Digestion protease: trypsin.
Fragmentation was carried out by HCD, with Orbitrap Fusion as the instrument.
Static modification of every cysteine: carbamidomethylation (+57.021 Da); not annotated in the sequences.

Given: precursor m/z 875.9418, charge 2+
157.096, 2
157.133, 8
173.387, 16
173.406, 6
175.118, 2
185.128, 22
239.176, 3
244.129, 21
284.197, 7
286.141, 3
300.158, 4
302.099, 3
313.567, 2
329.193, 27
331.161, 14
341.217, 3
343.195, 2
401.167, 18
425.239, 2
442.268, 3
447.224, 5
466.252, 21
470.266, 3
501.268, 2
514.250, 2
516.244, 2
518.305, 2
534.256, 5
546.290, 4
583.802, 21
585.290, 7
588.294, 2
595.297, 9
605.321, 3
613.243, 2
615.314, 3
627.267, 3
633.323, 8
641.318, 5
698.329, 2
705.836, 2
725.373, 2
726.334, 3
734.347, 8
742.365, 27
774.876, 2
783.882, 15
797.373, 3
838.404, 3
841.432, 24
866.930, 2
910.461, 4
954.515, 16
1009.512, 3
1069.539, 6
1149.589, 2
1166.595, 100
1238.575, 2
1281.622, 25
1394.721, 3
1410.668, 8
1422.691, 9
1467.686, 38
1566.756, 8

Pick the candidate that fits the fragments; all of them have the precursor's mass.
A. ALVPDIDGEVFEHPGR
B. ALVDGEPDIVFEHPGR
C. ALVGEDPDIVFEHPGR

Option C: ALVGEDPDIVFEHPGR.

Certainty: almost certain, 99%
Ions assigned: 1166.60: y_10+, 1467.69: y_13+, 329.19: y_3+, 742.37: y_6+, 1281.62: y_11+, 841.43: y_7+, 185.13: b_2+, 466.25: y_4+, 583.80: y_10++, 401.17: internal VGED, 954.52: y_8+, 783.88: y_14++, 595.30: y_5+, 1422.69: b_13+, 734.35: y_13++, 157.13: a_2+, 1410.67: y_12+, 1566.76: y_14+, 585.29: b_6+, 284.20: b_3+, 1069.54: y_9+, 641.32: y_11++, 910.46: b_9+, 302.10: internal GED, 286.14: internal VGE, 1009.51: b_10+, 442.27: a_5+, 797.37: b_8+, 341.22: b_4+, 470.27: b_5+, 774.88: y_14-H2O++, 705.84: y_12++, 866.93: prec-H2O++, 425.24: internal PDIV, 175.12: y_1+, 157.10: internal VG